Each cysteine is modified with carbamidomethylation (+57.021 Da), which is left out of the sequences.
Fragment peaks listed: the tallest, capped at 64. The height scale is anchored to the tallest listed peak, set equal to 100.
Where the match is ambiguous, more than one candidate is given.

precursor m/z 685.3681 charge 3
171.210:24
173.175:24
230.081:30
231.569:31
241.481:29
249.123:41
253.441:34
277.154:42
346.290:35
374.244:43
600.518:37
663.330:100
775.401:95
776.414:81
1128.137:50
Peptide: QDALAYLLAAFTLDSSLNK - 60% or other - 40%
Fragment assignments: {"249.12": "int FT", "277.15": "int YL", "374.24": "y3+", "663.33": "y6+", "775.40": "b7+", "776.41": "y7+"}

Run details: The digesting enzyme was trypsin. Fragmentation: HCD.